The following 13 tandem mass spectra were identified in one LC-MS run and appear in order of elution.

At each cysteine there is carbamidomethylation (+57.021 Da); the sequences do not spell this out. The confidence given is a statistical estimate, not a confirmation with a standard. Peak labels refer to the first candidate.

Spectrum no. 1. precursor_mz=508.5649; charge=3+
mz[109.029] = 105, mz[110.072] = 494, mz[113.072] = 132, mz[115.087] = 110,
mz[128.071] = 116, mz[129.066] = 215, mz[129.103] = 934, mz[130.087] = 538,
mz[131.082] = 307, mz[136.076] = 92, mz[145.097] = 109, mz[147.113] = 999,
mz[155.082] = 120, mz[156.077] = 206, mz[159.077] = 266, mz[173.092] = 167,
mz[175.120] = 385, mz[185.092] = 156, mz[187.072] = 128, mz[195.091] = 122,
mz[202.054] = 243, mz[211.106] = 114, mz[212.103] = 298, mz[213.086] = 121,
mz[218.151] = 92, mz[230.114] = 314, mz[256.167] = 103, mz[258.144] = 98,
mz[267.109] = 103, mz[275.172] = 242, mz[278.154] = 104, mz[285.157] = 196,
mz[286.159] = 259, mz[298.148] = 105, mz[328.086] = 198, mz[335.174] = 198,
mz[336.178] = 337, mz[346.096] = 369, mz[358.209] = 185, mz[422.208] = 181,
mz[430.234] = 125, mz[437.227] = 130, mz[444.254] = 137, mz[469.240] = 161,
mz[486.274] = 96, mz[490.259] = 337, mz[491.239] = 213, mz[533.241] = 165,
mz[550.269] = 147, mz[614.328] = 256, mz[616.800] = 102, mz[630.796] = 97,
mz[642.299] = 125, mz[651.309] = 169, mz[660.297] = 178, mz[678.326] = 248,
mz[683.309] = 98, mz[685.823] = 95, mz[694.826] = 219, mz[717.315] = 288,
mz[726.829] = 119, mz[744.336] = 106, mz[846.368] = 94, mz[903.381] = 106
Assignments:
* 147.11 = y1
* 218.15 = y2
* 275.17 = y3
* 422.21 = y4
* 550.27 = y5
* 678.33 = y7
* 683.31 = y13++
* 726.83 = y14++
* 159.08 = b2
* 660.30 = b6
* 717.32 = b7
* 846.37 = b8
* 903.38 = b9
* 129.10 = y1-H2O
* 130.09 = y1-NH3
* 258.14 = y3-NH3
* 358.21 = y4-CH4SO
* 533.24 = y5-NH3
* 614.33 = y7-CH4SO
* 651.31 = y13-CH4SO++
* 694.83 = y14-CH4SO++
* 131.08 = a2
ID: ASTREDGEGAQM[Oxidation]GAK
Confidence: 99%
Other candidates: nothing close
Elemental formula: C58H98N20O26S
Order not fixed by the main ion series: T3-D6

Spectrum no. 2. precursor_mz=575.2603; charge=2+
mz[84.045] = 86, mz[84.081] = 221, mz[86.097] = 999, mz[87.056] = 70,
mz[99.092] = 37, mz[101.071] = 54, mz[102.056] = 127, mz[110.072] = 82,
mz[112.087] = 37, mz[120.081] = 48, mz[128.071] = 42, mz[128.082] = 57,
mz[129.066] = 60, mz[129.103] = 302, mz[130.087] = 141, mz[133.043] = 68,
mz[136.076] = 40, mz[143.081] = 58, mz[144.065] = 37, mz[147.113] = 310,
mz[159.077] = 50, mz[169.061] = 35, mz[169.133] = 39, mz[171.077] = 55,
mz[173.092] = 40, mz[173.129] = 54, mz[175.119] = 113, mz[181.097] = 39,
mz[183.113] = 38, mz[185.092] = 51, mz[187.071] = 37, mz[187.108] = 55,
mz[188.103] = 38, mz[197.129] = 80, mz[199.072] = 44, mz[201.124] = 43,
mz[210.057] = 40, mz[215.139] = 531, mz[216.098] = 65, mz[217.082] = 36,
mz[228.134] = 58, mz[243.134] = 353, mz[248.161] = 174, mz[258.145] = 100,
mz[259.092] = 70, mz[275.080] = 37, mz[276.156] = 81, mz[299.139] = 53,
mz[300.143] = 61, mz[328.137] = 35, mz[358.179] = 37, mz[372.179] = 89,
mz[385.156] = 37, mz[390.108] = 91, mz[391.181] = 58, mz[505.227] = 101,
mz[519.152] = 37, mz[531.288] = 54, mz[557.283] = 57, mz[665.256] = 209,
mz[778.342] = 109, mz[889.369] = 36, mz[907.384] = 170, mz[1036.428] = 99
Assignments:
* 147.11 = y1
* 276.16 = y2
* 391.18 = y3
* 505.23 = y4
* 665.26 = y5
* 778.34 = y6
* 907.38 = y7
* 1036.43 = y8
* 243.13 = b2
* 372.18 = b3
* 129.10 = y1-H2O
* 130.09 = y1-NH3
* 258.15 = y2-H2O
* 889.37 = y7-H2O
* 215.14 = a2
* 259.09 = int. EE
* 275.08 = int. CN
* 390.11 = int. CND
* 519.15 = int. CNDE
* 84.05 = imm(E-H2O)
* 84.08 = imm(K-NH3)
* 86.10 = imm(L/I)
* 87.06 = imm(N)
* 102.06 = imm(E)
* 133.04 = imm(C(cam))
ID: IEEICNDEK
Confidence: 99%
Other candidates: nothing close
Elemental formula: C46H76N12O20S
Order not fixed by the main ion series: none

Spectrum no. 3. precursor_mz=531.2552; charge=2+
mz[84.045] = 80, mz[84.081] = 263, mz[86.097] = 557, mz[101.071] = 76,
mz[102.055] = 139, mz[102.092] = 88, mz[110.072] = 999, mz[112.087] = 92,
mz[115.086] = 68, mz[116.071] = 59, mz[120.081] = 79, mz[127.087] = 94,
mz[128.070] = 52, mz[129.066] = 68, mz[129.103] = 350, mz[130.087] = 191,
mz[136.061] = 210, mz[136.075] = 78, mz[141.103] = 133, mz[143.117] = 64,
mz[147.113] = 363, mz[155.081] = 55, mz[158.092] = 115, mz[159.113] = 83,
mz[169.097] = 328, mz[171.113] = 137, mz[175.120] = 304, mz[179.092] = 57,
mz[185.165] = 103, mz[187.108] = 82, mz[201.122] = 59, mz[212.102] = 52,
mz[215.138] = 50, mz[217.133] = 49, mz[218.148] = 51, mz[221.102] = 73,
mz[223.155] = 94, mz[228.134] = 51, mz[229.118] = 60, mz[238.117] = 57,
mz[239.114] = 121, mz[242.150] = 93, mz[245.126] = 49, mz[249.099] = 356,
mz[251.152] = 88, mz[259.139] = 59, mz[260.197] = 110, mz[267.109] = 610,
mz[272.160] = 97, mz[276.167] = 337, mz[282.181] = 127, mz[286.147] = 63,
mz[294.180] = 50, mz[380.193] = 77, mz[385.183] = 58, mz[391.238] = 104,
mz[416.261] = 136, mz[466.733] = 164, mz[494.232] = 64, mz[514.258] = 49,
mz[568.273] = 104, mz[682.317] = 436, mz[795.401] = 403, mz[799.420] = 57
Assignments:
* 175.12 = y1
* 276.17 = y2
* 568.27 = y4
* 682.32 = y5
* 795.40 = y6
* 466.73 = y7++
* 267.11 = b2
* 380.19 = b3
* 494.23 = b4
* 158.09 = y1-NH3
* 259.14 = y2-NH3
* 249.10 = b2-H2O
* 102.06 = a1
* 239.11 = a2
* 223.16 = int. HL-CO
* 228.13 = int. LN
* 251.15 = int. HL
* 84.05 = imm(E-H2O)
* 86.10 = imm(L/I)
* 110.07 = imm(H)
* 112.09 = imm(R-NH3)
* 136.08 = imm(Y)
ID: [Acetyl]-SHLNYETR
Confidence: 99%
Other candidates: nothing close
Elemental formula: C45H68N14O16
Order not fixed by the main ion series: Y5-E6

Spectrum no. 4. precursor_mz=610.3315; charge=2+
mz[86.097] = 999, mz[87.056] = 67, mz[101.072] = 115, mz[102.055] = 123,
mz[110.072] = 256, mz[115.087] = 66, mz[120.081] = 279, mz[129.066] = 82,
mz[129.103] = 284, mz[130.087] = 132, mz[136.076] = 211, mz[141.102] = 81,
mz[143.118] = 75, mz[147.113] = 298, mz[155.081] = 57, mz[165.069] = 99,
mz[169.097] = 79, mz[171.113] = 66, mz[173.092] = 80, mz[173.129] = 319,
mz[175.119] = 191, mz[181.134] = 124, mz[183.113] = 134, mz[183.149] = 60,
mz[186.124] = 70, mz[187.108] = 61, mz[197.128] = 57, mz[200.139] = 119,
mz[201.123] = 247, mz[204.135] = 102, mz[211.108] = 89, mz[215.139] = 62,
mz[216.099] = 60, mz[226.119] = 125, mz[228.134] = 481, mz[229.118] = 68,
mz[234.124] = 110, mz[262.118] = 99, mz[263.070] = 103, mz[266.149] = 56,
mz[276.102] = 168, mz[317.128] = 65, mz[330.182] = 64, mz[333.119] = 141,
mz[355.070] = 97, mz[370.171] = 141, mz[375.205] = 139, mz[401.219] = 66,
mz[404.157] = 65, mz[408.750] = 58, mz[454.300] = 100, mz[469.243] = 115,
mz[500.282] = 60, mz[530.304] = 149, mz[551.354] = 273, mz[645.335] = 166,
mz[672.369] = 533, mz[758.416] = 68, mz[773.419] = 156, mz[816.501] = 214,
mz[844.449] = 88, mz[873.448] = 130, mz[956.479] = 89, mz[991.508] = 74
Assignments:
* 147.11 = y1
* 204.14 = y2
* 672.37 = y7
* 773.42 = y8
* 844.45 = y9
* 991.51 = y10
* 228.13 = b2
* 375.21 = b3
* 129.10 = y1-H2O
* 130.09 = y1-NH3
* 186.12 = y2-H2O
* 187.11 = y2-NH3
* 500.28 = y5-H2O
* 211.11 = b2-NH3
* 200.14 = a2
* 370.17 = int. PGSQ
* 469.24 = int. PGSQV
* 86.10 = imm(L/I)
* 87.06 = imm(N)
* 101.07 = imm(Q)
* 120.08 = imm(F)
ID: INFATPGSQVGK with an M+1 precursor
Confidence: 90%
Other candidates: nothing close
Elemental formula: C54H87N15O17
Order not fixed by the main ion series: I1-N2, P6-V10
Likely also present: M[Oxidation]QGAPPAPPPLK, 2+, precursor 610.33. Ions: b2 276.10, b4 404.16, y4 454.30, y5 551.35, y8 816.50

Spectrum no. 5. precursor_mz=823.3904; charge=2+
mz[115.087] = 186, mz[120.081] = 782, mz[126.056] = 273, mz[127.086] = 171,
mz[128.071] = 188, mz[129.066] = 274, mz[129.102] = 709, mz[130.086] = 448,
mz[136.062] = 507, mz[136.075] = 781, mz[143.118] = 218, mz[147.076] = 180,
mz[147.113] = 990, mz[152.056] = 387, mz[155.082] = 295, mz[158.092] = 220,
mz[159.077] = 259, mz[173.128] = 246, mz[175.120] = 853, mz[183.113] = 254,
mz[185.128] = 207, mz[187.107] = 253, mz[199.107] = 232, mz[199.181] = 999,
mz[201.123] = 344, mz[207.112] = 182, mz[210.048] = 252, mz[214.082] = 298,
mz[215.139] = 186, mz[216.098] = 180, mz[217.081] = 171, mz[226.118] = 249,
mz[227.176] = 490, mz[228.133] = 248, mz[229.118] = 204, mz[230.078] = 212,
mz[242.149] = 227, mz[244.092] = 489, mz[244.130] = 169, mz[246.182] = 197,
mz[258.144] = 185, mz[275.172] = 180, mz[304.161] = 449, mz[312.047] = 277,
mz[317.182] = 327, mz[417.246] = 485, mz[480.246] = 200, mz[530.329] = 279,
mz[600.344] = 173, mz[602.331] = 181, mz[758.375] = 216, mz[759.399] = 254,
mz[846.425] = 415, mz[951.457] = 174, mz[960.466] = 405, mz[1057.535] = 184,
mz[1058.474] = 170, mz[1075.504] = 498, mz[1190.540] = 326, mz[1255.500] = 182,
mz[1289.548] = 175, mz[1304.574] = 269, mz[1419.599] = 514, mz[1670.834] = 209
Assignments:
* 175.12 = y1
* 304.16 = y2
* 417.25 = y3
* 530.33 = y4
* 759.40 = y6
* 846.43 = y7
* 960.47 = y8
* 1075.50 = y9
* 1190.54 = y10
* 1304.57 = y11
* 1419.60 = y12
* 227.18 = b2
* 158.09 = y1-NH3
* 1058.47 = y9-NH3
* 199.18 = a2
ID: LLDNDDNSNDIIER
Confidence: 99%
Other candidates: nothing close
Elemental formula: C66H108N20O29
Order not fixed by the main ion series: N9-D10

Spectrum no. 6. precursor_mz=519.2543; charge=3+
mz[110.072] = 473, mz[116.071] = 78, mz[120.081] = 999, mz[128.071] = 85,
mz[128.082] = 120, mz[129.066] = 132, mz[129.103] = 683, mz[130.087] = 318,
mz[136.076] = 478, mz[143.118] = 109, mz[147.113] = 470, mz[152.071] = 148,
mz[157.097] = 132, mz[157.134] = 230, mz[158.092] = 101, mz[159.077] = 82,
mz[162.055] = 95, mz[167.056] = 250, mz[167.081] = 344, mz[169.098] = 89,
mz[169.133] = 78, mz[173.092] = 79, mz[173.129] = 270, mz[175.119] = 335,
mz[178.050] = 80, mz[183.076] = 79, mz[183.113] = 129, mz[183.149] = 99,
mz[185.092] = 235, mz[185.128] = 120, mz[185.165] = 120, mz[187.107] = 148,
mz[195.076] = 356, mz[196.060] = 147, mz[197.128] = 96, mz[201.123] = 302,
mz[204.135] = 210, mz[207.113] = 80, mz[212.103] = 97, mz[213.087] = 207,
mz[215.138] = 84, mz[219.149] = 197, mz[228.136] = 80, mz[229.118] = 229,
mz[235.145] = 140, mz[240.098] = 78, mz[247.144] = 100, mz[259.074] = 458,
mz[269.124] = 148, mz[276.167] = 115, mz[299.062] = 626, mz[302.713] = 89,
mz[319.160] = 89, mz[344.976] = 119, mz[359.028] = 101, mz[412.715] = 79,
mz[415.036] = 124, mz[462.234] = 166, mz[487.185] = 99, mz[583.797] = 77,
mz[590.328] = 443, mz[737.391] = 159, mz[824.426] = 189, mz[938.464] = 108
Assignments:
* 147.11 = y1
* 590.33 = y5
* 737.39 = y6
* 824.43 = y7
* 412.72 = y7++
* 938.46 = y8
* 583.80 = y10++
* 129.10 = y1-H2O
* 130.09 = y1-NH3
* 213.09 = b2-CH4SO
* 259.07 = b2-H2O
* 487.19 = b4-H2O
* 462.23 = int. LNSF
* 120.08 = imm(F)
ID: EM[Oxidation]LDLNSFASERK
Confidence: 99%
Other candidates: nothing close
Elemental formula: C65H106N18O24S
Order not fixed by the main ion series: E1-L3, D4-L5, A9-R12

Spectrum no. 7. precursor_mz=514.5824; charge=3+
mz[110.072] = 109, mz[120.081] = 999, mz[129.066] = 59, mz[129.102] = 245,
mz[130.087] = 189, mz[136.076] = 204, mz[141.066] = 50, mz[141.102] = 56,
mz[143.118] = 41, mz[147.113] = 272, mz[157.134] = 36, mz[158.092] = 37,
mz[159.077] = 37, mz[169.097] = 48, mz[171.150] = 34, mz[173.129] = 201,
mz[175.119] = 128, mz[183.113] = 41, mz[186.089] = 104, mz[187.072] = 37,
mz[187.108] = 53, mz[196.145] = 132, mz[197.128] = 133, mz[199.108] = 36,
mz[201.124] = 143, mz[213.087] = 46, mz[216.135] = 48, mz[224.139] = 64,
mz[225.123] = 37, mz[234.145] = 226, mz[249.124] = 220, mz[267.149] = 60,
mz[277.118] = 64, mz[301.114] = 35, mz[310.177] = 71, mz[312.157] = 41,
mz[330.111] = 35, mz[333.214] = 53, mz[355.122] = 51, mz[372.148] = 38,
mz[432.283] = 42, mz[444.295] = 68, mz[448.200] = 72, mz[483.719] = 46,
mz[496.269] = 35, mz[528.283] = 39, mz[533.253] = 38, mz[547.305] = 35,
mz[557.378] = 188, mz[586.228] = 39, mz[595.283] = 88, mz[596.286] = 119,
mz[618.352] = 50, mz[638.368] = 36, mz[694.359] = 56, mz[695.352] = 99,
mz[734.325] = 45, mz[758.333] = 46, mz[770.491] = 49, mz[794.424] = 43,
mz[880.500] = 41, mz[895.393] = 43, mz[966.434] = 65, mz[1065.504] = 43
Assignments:
* 147.11 = y1
* 310.18 = y2
* 528.28 = y4
* 758.33 = y6
* 895.39 = y7
* 448.20 = y7++
* 966.43 = y8
* 483.72 = y8++
* 1065.50 = y9
* 533.25 = y9++
* 277.12 = b2
* 129.10 = y1-H2O
* 130.09 = y1-NH3
* 249.12 = a2
* 173.13 = int. TV-CO
* 183.11 = int. TV-H2O
* 201.12 = int. TV
* 110.07 = imm(H)
* 120.08 = imm(F)
* 136.08 = imm(Y)
ID: FETVVAHDDFAYK
Confidence: 99%
Other candidates: nothing close
Elemental formula: C72H100N16O22
Order not fixed by the main ion series: F1-E2, T3-V4, F10-A11

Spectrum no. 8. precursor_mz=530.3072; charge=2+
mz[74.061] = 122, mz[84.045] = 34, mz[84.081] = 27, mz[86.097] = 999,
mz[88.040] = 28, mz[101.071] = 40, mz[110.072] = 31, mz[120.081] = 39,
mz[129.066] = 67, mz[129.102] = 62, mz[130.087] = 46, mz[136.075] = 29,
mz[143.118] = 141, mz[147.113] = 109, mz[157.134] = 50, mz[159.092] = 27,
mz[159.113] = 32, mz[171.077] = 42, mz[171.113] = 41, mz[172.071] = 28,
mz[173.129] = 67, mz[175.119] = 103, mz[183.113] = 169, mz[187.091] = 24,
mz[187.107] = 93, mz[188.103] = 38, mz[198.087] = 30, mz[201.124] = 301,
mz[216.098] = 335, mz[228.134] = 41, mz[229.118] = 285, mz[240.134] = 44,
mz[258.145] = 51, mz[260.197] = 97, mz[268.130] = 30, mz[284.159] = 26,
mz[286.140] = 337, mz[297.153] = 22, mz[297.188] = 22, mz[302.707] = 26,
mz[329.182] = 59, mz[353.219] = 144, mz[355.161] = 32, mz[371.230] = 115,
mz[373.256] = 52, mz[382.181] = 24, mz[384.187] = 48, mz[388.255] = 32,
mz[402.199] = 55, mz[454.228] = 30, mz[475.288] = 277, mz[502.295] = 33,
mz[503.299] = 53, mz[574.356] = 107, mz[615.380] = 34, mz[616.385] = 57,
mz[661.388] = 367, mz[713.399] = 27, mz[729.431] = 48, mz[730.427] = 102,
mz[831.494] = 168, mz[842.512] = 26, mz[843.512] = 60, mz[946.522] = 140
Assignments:
* 147.11 = y1
* 260.20 = y2
* 388.26 = y3
* 475.29 = y4
* 574.36 = y5
* 661.39 = y6
* 831.49 = y8
* 946.52 = y9
* 229.12 = b2
* 286.14 = b3
* 129.10 = y1-H2O
* 130.09 = y1-NH3
* 371.23 = y3-NH3
* 268.13 = b3-H2O
* 201.12 = a2
* 258.15 = a3
* 143.12 = int. GL-CO
* 159.11 = int. SV-CO
* 171.11 = int. GL
* 187.11 = int. SV
* 188.10 = int. SQ-CO
* 198.09 = int. SQ-H2O
* 216.10 = int. SQ
* 329.18 = int. SQI
* 402.20 = int. SVSQ
* 84.05 = imm(Q-NH3)
* 84.08 = imm(K-NH3)
* 86.10 = imm(L/I)
* 88.04 = imm(D)
* 101.07 = imm(Q)
ID: LDGLSVSQIK
Confidence: 99%
Other candidates: nothing close
Elemental formula: C46H82N12O16
Order not fixed by the main ion series: none

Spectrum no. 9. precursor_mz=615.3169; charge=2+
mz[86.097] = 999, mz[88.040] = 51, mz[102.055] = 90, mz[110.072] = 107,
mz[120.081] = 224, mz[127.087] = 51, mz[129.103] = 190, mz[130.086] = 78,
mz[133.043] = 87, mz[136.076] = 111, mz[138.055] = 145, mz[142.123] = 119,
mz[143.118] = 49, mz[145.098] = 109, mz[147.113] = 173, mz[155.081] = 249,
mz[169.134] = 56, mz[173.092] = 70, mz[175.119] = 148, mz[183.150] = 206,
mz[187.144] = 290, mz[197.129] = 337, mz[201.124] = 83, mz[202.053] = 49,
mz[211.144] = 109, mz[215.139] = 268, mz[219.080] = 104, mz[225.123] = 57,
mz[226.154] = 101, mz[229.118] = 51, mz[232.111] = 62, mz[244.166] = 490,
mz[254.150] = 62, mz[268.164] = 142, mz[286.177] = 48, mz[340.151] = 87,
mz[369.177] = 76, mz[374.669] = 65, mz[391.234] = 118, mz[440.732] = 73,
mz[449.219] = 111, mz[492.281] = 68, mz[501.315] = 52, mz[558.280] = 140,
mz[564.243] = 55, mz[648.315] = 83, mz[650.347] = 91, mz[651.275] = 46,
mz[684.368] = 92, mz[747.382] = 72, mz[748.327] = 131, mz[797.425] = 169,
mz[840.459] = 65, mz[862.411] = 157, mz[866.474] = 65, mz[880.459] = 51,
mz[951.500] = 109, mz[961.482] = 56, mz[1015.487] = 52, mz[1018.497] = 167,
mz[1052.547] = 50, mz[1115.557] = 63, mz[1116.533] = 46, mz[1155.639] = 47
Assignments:
* 147.11 = y1
* 244.17 = y2
* 391.23 = y3
* 492.28 = y4
* 650.35 = y6
* 797.43 = y7
* 1015.49 = y9
* 1116.53 = y10
* 215.14 = b2
* 286.18 = b3
* 129.10 = y1-H2O
* 130.09 = y1-NH3
* 226.15 = y2-H2O
* 880.46 = y8-CH4SO
* 951.50 = y9-CH4SO
* 1052.55 = y10-CH4SO
* 197.13 = b2-H2O
* 268.16 = b3-H2O
* 187.14 = a2
* 145.10 = int. TA-CO
* 155.08 = int. TA-H2O
* 173.09 = int. TA
* 219.08 = int. AM[Oxidation]
* 86.10 = imm(L/I)
* 120.08 = imm(F)
ID: ITAM[Oxidation]FSATFPK
Confidence: 99%
Other candidates: nothing close
Elemental formula: C57H88N12O16S
Order not fixed by the main ion series: S6-A7

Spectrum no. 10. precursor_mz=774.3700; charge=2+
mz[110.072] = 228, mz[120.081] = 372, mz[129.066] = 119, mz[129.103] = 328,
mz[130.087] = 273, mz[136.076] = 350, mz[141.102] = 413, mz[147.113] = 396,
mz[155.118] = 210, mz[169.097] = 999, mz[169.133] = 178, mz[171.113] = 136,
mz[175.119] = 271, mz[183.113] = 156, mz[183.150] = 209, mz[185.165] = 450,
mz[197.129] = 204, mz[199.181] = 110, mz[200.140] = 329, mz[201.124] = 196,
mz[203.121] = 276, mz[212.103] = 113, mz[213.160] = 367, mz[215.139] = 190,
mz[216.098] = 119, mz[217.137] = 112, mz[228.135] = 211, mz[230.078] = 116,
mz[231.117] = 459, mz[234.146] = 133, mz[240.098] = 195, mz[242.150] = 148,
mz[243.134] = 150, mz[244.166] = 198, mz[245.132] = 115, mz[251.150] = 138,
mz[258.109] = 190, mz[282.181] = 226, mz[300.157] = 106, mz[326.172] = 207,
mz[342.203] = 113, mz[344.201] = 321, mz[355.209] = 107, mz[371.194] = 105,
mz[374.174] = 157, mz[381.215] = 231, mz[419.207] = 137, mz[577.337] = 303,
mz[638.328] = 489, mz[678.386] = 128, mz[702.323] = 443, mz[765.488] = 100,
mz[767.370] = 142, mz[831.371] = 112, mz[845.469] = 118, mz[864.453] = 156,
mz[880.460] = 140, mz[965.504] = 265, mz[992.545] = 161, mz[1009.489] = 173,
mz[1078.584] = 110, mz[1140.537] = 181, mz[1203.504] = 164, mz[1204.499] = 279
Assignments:
* 175.12 = y1
* 419.21 = y3
* 702.32 = y6
* 831.37 = y7
* 231.12 = b2
* 344.20 = b3
* 355.21 = y3-CH4SO
* 638.33 = y6-CH4SO
* 767.37 = y7-CH4SO
* 1009.49 = y9-CH4SO
* 1140.54 = y10-CH4SO
* 203.12 = a2
ID: VMLMELEPGEPM[Oxidation]R
Confidence: 90%
Other candidates: nothing close
Elemental formula: C65H110N16O21S3
Order not fixed by the main ion series: V1-M2, M4-L6, P8-E10, P11-M12

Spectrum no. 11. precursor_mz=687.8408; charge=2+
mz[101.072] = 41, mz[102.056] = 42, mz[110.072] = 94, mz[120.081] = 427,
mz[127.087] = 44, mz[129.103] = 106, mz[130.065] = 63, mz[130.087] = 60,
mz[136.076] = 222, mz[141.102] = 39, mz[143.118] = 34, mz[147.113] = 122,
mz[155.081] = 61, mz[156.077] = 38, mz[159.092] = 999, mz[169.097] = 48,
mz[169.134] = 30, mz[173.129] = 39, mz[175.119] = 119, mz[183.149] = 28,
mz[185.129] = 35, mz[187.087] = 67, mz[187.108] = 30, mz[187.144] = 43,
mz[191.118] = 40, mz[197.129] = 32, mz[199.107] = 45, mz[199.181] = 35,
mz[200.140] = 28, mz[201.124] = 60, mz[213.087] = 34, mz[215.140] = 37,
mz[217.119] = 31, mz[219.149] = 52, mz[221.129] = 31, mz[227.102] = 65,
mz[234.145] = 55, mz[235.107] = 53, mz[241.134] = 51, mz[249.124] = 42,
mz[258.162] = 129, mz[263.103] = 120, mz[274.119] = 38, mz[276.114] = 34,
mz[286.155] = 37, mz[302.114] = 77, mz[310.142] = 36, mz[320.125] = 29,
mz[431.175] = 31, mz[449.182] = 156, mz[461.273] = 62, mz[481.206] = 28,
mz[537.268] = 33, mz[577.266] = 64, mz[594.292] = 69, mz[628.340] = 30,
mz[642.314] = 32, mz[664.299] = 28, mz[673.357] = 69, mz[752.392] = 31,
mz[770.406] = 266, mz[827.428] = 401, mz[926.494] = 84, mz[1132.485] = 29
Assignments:
* 147.11 = y1
* 234.15 = y2
* 461.27 = y4
* 673.36 = y6
* 770.41 = y7
* 827.43 = y8
* 926.49 = y9
* 263.10 = b2
* 449.18 = b3
* 129.10 = y1-H2O
* 130.09 = y1-NH3
* 217.12 = y2-NH3
* 752.39 = y7-H2O
* 431.18 = b3-H2O
* 235.11 = a2
* 127.09 = int. GP-CO
* 155.08 = int. GP
* 173.13 = int. LS-CO
* 201.12 = int. LS
* 213.09 = int. PD
* 258.16 = int. WV-CO
* 274.12 = int. DW-CO
* 286.16 = int. WV
* 302.11 = int. DW
* 310.14 = int. PPD
* 537.27 = int. PPDNL
* 120.08 = imm(F)
* 159.09 = imm(W)
ID: FDWVGPPDNLSK
Confidence: 99%
Other candidates: nothing close
Elemental formula: C64H91N15O19
Order not fixed by the main ion series: F1-D2, P7-D8, N9-L10

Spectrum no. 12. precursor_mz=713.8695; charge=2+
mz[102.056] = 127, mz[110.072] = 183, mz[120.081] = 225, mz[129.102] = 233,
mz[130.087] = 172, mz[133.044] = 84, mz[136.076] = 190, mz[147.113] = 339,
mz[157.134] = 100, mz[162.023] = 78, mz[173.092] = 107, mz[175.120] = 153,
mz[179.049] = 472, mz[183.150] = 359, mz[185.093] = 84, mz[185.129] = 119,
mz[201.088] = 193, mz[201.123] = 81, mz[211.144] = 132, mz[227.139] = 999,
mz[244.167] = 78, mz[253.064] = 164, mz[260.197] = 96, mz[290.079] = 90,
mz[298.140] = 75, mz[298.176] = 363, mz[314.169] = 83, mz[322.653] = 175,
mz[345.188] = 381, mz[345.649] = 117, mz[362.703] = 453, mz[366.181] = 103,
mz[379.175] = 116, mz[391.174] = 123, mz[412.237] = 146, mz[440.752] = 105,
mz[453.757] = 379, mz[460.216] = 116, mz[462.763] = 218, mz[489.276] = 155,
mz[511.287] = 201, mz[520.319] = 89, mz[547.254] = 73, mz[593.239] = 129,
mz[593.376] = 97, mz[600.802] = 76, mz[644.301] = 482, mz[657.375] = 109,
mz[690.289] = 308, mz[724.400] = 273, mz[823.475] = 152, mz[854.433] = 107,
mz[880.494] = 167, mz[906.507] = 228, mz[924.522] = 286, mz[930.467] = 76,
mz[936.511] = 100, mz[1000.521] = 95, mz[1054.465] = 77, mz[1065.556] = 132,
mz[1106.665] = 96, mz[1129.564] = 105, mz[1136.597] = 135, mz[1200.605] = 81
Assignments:
* 147.11 = y1
* 260.20 = y2
* 520.32 = y4
* 657.38 = y5
* 1000.52 = y8
* 1129.56 = y9
* 1200.61 = y10
* 600.80 = y10++
* 227.14 = b2
* 298.18 = b3
* 1054.47 = b9
* 129.10 = y1-H2O
* 130.09 = y1-NH3
* 593.38 = y5-CH4SO
* 854.43 = y7-NH3
* 1065.56 = y9-CH4SO
* 1136.60 = y10-CH4SO
* 314.17 = int. LAE
* 102.06 = imm(E)
* 110.07 = imm(H)
ID: [Acetyl]-ALAEEDVHM[Oxidation]IIK
Confidence: 99%
Other candidates: nothing close
Elemental formula: C62H103N15O21S
Order not fixed by the main ion series: A1-L2, E5-V7

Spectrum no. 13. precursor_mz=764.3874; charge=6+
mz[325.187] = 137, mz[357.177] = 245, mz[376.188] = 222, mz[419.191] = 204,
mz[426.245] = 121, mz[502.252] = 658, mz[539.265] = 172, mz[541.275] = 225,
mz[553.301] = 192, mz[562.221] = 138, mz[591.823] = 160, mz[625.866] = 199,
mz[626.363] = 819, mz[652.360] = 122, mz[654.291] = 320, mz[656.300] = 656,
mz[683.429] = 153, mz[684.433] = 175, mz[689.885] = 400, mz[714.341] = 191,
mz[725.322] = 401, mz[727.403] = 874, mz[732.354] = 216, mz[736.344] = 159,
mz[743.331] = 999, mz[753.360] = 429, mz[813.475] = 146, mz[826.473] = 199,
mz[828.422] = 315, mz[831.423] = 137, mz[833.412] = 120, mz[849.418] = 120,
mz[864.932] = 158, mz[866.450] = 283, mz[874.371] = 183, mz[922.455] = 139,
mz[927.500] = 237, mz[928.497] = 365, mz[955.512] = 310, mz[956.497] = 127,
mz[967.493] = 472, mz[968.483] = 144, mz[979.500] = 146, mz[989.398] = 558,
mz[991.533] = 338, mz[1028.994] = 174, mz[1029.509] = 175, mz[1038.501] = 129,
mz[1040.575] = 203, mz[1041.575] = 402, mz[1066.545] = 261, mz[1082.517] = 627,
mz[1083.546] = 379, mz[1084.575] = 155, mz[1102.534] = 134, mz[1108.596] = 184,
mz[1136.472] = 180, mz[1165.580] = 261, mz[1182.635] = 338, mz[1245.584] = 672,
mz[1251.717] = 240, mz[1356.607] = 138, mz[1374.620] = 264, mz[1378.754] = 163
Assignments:
* 502.25 = y4
* 727.40 = y6
* 826.47 = y7
* 955.51 = y8
* 1182.64 = y10
* 591.82 = y10++
* 1378.75 = y12
* 689.89 = y12++
* 426.25 = b4
* 541.28 = b5
* 656.30 = b6
* 743.33 = b7
* 874.37 = b8
* 989.40 = b9
* 1136.47 = b10
* 1066.55 = y9-NH3
* 725.32 = b7-H2O
* 325.19 = int. QPV
* 357.18 = int. EQV
* 376.19 = int. DFL
* 553.30 = int. PEQVV
ID: RPTADDSMDFLDFVTAKPEKPEQVVEEQPVVQEVPKPEEK
Confidence: 90%
Other candidates: nothing close
Elemental formula: C202H318N50O69S
Order not fixed by the main ion series: R1-A4, L11-Q28, P29-V30, V31-Q32, P35-K36, P37-K40

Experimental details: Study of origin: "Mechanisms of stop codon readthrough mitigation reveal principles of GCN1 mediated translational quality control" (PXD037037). Species listed for the study: Caenorhabditis elegans and Homo sapiens. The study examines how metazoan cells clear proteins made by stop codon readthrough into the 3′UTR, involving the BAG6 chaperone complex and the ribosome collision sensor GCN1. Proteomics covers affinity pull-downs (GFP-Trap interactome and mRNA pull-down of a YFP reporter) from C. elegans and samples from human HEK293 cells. Worm lysates were used for GFP-Trap or UV-crosslinked biotinylated-probe mRNA pull-down. Bound proteins were digested on-bead with the iST kit (trypsin) and measured label-free on a Q Exactive HF. The digest was prepared with trypsin. Instrument used: Q Exactive HF. Fragmentation used: HCD.